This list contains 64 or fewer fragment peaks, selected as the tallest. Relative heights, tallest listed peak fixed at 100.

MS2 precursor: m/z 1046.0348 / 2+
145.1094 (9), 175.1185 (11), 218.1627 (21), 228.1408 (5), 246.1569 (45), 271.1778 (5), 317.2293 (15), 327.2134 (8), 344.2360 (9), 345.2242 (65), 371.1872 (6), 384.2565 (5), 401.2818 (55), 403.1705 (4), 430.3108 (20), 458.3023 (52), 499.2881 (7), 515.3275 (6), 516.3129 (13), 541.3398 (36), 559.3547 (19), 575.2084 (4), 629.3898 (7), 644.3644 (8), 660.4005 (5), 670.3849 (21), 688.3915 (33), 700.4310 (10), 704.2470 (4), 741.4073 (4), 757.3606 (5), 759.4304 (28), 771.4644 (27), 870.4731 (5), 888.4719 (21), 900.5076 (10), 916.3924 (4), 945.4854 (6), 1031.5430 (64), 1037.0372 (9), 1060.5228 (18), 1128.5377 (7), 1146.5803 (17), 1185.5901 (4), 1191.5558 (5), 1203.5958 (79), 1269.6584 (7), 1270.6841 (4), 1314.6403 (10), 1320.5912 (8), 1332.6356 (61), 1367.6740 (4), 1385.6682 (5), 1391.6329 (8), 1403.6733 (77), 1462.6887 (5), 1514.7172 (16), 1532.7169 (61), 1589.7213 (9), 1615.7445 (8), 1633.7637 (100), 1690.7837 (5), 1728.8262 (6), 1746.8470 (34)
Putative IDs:
- (+144.10)-TVLTEAEGDMEAAIDLLR (confident)
Formula: C86[13C]3H151N22[15N]O32S
Theoretical neutral mass: 2090.0687 Da
Intensity explained: 94%
Bond coverage: 16 of 17
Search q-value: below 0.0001
Source protein: Elongation factor Ts (tsf, B5EQP9)
Species: Acidithiobacillus ferrooxidans
Annotation: 1633.76 is y15, 1203.60 is y11, 1403.67 is y13, 345.22 is b2, 1031.54 is y9, 1332.64 is y12, 1532.72 is y14, 401.28 is y3, 458.30 is b3, 246.16 is b1, 541.34 is b4-H2O, 1746.85 is y16, 688.39 is b5, 759.43 is b6, 771.46 is y7, 218.16 is a1, 670.38 is b5-H2O, 888.47 is b7, 430.31 is a3, 559.35 is b4, 1060.52 is b9, 1146.58 is y10, 1514.72 is y14-H2O, 317.23 is a2, 516.31 is y4, 175.12 is y1, 1314.64 is y12-H2O, 700.43 is y6, 900.51 is y8, 145.11 is intact tag, 1037.04 is precursor-H2O++, 1615.74 is y15-H2O, 1391.63 is b12, 1320.59 is b11, 327.21 is b2-H2O, 629.39 is y5, 499.29 is y4-NH3, 945.49 is b8, 1728.83 is y16-H2O, 371.19 is int(AAID), 660.40 is a5, 1191.56 is b10, 1690.78 is b15, 1385.67 is y13-H2O, 384.26 is y3-NH3, 870.47 is b7-H2O, 271.18 is y2-NH3, 1462.69 is b13, 741.41 is b6-H2O, 1185.59 is y11-H2O

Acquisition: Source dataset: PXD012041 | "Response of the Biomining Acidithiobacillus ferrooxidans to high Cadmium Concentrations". The biological source of the sample is Acidithiobacillus ferrooxidans ATCC 53993. Proteolysis: trypsin. Run on TripleTOF 5600.